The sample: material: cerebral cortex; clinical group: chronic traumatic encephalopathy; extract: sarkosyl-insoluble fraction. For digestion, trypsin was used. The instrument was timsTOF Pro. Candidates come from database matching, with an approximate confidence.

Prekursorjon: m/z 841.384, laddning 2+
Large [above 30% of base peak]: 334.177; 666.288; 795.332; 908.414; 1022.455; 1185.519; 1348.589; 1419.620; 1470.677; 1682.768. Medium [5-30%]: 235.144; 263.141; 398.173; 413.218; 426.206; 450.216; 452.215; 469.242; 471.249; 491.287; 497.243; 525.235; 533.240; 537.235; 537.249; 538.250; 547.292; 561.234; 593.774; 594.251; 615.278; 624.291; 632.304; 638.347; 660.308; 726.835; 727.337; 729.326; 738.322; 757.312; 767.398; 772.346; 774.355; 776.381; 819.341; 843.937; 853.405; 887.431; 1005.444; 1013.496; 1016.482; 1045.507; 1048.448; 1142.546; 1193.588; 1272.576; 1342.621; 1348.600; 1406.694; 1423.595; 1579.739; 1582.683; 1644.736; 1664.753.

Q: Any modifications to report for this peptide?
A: Yes. The peptide carries the following: propionamide on C11.

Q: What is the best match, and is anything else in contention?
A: VYAYYNLEESC[Propionamide]TR - 99%

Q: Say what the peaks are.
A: y8 1022.455; y6 795.332; y9 1185.519; y7 908.414; y5 666.288; y11 1419.620; y10 1348.589; b3 334.177; b4 497.243; b2 263.141; a4 469.242; y12 1582.683; a2 235.144; y4 537.249; y6++ 398.173; y3 450.216; b7 887.431; b5 660.308; YAYY internal 561.234; b6 774.355; b6-NH3 757.312; b8 1016.482; y8-NH3 1005.444

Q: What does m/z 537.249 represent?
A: The peak at m/z 537.249 belongs to y4, i.e. the last 4 residues (SCTR), charge 1+.

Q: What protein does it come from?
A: Complement C3 (C3, P01024), residues 1479 to 1491.

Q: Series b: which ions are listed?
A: b2, b3, b4, b5, b6, b7 and b8.

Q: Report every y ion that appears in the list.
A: y3, y4, y5, y6, y7, y8, y9, y10, y11 and y12.